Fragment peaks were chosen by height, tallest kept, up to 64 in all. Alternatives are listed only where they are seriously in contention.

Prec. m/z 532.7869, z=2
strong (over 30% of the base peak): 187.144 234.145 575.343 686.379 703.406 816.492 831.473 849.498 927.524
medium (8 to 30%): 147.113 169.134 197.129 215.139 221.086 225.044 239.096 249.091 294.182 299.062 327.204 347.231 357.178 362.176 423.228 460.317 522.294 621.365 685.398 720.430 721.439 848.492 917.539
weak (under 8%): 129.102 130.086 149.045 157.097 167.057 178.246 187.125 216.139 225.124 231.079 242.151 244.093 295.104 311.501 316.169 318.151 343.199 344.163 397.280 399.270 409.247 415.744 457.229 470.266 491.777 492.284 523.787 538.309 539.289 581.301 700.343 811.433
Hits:
  M[Oxidation]TIQDILSK - near certain
Calculated mass: 1063.5583 Da; Precursor error: +0.8 ppm; Backbone bonds with an ion: 8 of 8; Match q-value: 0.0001; Protein: Alkyl hydroperoxide reductase subunit F (ahpF, P66012); Location: 182-190; Neutral mass: 1063.559 Da; Order not shown by the fragments: none
Fragment assignments: 129.10 y1-H2O, 130.09 y1-NH3, 147.11 y1, 216.14 y2-H2O, 231.08 b2-H2O, 234.15 y2, 242.15 int(IQ), 244.09 int(QD), 249.09 b2, 343.20 y6-H2O^2+, 344.16 b3-H2O, 347.23 y3, 357.18 int(IQD), 362.18 b3, 460.32 y4, 470.27 int(IQDI), 523.79 precursor-H2O^2+, 575.34 y5, 685.40 y6-H2O, 686.38 y6-NH3, 700.34 b6-H2O, 703.41 y6, 816.49 y7, 917.54 y8
Another precursor seems to contribute: TIQVVVEFK [z=2] - 215.14 b2, 294.18 y2, 423.23 y3, 522.29 y4, 621.37 y5, 720.43 y6, 848.49 y7

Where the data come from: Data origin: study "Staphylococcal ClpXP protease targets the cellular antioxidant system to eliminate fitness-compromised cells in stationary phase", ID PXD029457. The sample analysed here came from Staphylococcus aureus. Proteolysis: trypsin. The peptides were measured on Orbitrap Fusion Lumos.